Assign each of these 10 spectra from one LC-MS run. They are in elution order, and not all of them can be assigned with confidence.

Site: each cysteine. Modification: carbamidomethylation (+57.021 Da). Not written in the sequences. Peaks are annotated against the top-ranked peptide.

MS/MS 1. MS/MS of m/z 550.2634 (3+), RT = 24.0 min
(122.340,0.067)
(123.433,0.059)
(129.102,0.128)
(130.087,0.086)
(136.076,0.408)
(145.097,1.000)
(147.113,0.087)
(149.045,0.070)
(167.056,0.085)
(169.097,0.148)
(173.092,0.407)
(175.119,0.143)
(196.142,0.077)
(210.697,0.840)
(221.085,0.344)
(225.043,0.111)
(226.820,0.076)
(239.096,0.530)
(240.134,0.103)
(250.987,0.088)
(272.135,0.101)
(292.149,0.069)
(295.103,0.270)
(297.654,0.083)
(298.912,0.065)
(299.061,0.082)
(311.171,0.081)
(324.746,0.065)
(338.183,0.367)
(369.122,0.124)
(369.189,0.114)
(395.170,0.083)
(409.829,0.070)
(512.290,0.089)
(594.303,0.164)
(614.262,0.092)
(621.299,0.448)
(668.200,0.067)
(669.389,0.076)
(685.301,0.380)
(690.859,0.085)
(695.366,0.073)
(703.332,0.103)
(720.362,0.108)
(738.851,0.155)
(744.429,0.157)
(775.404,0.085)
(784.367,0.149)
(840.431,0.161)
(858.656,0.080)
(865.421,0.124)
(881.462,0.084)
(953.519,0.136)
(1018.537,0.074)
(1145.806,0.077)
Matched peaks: Y immonium (136.076) | a(2) (145.097) | b(2) (173.092) | y(1) (175.119) | int AEGH (395.170) | y(4) (614.262) | y(5)-CH4SO (621.299) | y(5) (685.301) | y(12) 2+ (703.332) | y(13) 2+ (738.851) | y(6) (784.367) | b(9) (865.421) | y(9)-CH4SO (1018.537)
Possible sequences: {"TAAEGHANLVAYM(+15.99)ER": 0.90}
Calculated monoisotopic mass: 1647.7675 Da; Precursor neutral mass: 1647.768 Da

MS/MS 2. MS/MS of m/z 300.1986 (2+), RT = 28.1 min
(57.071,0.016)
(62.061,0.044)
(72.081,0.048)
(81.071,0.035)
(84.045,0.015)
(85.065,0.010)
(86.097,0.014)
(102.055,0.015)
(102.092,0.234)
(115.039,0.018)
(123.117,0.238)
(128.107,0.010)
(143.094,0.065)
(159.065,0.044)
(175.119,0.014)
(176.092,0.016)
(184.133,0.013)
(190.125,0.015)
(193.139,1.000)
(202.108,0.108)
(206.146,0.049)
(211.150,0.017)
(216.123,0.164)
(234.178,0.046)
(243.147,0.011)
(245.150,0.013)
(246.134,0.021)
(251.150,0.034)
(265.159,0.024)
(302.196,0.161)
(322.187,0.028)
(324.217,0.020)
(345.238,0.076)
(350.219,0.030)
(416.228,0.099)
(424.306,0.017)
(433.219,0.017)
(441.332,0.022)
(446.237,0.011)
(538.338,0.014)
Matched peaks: none made
Possible sequences: no peptide assigned
Precursor neutral mass: 598.383 Da

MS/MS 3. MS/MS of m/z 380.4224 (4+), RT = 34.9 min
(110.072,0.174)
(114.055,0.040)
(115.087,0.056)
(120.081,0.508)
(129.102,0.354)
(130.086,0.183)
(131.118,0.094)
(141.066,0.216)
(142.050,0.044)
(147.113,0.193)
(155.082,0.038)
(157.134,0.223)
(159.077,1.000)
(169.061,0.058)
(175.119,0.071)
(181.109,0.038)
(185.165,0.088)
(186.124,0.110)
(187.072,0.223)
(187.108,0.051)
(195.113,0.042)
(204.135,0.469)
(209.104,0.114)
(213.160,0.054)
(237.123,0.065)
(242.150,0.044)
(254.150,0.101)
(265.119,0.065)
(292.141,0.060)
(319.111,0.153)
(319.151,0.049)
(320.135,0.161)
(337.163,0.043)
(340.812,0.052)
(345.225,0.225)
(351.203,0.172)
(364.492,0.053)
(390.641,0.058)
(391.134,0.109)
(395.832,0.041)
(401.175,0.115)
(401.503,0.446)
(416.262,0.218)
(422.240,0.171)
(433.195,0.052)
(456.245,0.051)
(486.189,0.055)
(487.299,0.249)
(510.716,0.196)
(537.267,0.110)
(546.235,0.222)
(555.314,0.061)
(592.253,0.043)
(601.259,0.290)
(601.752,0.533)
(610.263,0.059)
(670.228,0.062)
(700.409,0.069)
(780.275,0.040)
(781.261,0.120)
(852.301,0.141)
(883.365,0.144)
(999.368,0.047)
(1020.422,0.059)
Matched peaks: none made
Possible sequences: no confident match
Precursor neutral mass: 1517.660 Da

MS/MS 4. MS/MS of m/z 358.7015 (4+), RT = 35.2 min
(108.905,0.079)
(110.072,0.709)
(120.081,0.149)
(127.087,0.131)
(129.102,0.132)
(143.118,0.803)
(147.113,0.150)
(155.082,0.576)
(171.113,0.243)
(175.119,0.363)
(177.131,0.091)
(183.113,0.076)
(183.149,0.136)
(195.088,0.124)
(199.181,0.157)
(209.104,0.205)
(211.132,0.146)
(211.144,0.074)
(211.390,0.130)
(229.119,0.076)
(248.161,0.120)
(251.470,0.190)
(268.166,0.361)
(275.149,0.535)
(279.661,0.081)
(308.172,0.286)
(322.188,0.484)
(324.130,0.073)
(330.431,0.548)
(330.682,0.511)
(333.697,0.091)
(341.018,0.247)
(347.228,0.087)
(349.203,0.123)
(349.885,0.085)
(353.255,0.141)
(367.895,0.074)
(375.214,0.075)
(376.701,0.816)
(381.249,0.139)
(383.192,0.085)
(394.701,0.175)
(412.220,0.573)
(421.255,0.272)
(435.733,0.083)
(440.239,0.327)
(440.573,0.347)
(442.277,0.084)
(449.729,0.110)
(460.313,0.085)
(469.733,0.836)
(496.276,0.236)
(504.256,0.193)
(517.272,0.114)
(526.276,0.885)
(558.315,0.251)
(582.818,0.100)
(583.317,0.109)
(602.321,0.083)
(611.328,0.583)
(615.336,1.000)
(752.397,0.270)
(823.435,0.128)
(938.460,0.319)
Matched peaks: F immonium (120.081) | y(1) (175.119) | b(3) (268.166) | y(2) (322.188) | a(4) (353.255) | b(4) (381.249) | y(8)-H2O 2+ (517.272) | y(8) 2+ (526.276) | y(9) 2+ (582.818) | y(9) 2+ M+1 (583.317)
Possible sequences: {"VPAIPLWVSM(+15.99)FR": 0.30}
Precursor neutral mass: 1430.777 Da

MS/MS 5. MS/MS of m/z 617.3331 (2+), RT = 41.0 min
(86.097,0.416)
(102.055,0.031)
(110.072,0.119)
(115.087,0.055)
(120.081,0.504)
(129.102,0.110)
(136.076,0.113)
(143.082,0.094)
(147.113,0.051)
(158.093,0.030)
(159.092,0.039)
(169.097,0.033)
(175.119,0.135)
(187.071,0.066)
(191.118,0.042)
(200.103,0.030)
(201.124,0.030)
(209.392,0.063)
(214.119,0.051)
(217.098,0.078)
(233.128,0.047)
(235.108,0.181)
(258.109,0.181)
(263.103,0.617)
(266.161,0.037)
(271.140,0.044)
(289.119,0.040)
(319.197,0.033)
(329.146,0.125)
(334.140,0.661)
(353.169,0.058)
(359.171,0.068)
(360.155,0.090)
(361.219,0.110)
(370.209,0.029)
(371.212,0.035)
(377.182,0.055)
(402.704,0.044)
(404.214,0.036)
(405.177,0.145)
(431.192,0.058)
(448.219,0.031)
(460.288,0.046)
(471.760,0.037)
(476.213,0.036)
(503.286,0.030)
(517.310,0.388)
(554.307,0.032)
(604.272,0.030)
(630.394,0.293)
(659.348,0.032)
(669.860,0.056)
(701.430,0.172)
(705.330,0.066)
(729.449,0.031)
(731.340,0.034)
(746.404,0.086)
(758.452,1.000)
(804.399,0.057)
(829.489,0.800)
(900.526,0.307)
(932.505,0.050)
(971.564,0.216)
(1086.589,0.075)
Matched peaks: none made
Possible sequences: unknown
Precursor neutral mass: 1232.652 Da

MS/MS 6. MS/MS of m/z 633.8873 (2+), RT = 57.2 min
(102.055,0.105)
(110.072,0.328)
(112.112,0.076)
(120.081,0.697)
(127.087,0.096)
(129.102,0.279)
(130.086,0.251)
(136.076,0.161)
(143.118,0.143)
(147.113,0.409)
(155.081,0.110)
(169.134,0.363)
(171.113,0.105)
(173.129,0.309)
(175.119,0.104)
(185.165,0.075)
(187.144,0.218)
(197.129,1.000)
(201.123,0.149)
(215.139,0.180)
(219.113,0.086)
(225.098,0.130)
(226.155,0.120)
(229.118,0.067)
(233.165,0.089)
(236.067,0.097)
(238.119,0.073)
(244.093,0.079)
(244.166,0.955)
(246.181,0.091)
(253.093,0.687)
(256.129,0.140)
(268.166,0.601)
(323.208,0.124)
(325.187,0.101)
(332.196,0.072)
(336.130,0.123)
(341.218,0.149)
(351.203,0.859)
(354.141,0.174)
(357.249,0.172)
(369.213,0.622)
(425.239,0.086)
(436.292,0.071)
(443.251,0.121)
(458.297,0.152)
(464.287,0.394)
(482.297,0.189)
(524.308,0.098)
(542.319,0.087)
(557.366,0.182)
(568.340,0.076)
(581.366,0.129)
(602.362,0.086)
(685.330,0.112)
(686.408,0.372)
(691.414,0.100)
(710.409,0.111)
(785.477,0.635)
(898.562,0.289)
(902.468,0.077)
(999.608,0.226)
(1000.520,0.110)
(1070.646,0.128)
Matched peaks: none made
Possible sequences: unassigned
Precursor neutral mass: 1265.760 Da
A peptide near this m/z would explain some peaks: DHTLFALVDGHVQFAVK, charge 3, m/z 633.00; its peaks: y(1) (147.113) | y(2) (246.181) | b(2) (253.093) | b(3) (354.141) | y(4) (464.287) | b(6) (685.330) | y(6) (691.414) | y(9) (1000.520)

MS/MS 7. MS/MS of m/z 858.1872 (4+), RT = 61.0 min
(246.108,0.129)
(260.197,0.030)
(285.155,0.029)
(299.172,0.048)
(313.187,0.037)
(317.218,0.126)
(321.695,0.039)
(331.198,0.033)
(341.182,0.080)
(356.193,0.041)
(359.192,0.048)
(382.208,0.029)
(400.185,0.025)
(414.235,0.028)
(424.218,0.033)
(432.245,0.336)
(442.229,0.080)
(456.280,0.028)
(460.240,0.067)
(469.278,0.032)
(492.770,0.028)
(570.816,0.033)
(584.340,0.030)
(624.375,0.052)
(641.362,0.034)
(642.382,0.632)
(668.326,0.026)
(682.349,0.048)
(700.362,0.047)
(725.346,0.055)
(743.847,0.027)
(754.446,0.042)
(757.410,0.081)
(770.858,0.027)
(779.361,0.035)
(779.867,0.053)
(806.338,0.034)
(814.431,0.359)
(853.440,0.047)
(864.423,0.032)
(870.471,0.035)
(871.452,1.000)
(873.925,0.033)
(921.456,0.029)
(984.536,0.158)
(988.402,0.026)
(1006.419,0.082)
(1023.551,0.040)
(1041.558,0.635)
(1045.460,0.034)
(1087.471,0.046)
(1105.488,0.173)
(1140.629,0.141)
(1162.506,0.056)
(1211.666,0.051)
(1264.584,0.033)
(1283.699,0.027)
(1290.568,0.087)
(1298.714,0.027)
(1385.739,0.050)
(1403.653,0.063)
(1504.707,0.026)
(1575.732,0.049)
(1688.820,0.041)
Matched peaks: none made
Possible sequences: unassigned
Precursor neutral mass: 3428.720 Da

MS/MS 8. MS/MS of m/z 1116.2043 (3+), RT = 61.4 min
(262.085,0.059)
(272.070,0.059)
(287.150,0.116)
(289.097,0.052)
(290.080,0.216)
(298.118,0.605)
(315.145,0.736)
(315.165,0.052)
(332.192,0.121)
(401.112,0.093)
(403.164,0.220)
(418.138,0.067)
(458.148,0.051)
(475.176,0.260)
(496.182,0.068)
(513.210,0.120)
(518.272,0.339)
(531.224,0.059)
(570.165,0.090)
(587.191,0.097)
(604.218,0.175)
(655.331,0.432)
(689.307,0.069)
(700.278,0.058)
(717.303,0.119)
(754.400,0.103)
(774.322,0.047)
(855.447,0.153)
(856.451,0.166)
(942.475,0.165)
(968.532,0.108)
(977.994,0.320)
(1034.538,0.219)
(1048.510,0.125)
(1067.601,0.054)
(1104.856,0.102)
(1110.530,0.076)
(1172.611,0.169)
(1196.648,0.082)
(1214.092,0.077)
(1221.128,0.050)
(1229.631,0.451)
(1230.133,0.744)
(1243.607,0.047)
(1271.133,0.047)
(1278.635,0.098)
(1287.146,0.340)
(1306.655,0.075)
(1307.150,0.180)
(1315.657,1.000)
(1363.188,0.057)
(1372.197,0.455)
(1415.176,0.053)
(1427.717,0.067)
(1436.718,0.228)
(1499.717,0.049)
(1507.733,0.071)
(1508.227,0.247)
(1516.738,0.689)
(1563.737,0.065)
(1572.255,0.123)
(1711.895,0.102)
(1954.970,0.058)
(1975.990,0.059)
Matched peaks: none made
Possible sequences: no peptide assigned
Precursor neutral mass: 3345.591 Da

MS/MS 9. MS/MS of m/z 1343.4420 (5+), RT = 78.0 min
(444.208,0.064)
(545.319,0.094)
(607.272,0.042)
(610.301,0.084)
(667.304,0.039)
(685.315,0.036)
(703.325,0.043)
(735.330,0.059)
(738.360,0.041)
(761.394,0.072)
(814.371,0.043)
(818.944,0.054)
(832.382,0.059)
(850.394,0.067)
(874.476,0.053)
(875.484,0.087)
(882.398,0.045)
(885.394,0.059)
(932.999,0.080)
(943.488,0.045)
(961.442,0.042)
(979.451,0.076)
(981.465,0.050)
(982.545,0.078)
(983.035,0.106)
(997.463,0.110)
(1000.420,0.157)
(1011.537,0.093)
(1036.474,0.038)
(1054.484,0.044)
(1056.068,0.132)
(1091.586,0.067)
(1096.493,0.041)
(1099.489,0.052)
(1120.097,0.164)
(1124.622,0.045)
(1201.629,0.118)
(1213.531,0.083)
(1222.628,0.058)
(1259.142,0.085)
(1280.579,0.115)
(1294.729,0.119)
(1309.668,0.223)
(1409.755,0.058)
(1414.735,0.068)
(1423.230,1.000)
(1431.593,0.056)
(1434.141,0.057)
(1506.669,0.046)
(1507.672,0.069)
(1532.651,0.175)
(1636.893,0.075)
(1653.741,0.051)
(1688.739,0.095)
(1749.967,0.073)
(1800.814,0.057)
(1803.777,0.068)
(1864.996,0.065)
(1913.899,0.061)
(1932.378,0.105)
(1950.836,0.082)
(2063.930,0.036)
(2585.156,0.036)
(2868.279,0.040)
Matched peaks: none made
Possible sequences: unknown
Precursor neutral mass: 6712.174 Da

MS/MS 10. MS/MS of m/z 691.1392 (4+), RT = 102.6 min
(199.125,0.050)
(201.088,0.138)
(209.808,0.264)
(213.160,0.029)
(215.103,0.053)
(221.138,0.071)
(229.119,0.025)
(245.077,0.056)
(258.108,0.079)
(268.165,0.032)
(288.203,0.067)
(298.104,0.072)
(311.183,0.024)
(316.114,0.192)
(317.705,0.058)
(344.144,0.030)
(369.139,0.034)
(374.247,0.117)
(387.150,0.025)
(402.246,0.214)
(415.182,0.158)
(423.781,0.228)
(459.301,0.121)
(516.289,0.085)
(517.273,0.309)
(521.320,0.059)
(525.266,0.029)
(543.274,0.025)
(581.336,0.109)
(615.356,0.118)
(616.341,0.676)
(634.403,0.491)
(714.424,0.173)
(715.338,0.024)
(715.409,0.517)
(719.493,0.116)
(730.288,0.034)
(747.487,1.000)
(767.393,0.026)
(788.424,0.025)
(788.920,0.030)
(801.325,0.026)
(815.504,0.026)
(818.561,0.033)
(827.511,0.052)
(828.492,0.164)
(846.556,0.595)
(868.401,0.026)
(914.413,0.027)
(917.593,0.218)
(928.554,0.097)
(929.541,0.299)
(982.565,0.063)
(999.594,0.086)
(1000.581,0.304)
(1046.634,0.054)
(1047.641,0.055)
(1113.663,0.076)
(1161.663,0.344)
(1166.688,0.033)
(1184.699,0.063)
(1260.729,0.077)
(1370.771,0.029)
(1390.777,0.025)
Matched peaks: none made
Possible sequences: no peptide assigned
Precursor neutral mass: 2760.528 Da

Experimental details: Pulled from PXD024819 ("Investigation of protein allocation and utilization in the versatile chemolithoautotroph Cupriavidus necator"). Source organism: Cupriavidus necator H16. Sample details: strain: H16 (DSM 428); genome: GCA_000009285.2; material: whole cells; setting: chemostat steady state; medium: minimal medium, ammonium limitation (fructose carbon source); dilution rate: 0.20 per hour. The proteins were cleaved with trypsin. Instrument and fragmentation method: Q Exactive HF, HCD.